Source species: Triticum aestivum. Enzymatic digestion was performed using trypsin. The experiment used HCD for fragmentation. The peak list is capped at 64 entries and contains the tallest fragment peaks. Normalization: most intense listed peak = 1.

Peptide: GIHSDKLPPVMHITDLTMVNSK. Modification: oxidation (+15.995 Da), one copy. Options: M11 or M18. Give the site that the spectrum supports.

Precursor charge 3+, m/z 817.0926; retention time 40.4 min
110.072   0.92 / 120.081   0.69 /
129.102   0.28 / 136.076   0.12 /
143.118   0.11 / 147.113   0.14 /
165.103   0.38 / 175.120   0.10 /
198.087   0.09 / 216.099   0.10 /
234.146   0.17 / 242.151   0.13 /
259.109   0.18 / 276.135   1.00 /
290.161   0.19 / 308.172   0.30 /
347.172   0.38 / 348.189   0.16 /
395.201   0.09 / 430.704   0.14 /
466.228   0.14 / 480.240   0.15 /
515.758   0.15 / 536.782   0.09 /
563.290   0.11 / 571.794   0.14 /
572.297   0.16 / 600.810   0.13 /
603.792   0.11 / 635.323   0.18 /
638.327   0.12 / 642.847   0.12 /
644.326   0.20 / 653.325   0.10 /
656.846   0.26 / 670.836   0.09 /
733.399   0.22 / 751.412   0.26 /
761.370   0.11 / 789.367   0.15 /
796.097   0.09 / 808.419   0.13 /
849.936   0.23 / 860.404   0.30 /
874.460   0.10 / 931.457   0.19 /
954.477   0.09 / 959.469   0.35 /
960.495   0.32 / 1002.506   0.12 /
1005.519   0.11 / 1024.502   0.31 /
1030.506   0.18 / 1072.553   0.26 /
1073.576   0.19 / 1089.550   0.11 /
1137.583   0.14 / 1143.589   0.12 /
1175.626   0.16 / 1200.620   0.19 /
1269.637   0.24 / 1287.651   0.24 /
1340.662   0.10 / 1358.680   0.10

Ion evidence (b12++ at 656.846, y9 at 1024.502 and b11 at 1175.626) fits M18, not M11. Answer: M18 (GIHSDKLPPVMHITDLTM[+15.9949]VNSK).

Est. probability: 99%
Fragment annotation:
- immonium H, 110.072
- y9, 1024.502
- b3, 308.172
- y1-H2O, 129.102
- b7, 751.412
- b12++, 656.846
- y15++, 849.936
- b7-H2O, 733.399
- b3-H2O, 290.161
- y2, 234.146
- y3, 348.189
- b11, 1175.626
- y1, 147.113
- y10, 1137.583
- y7, 808.419
- b6, 638.327
- a2, 143.118
- b4, 395.201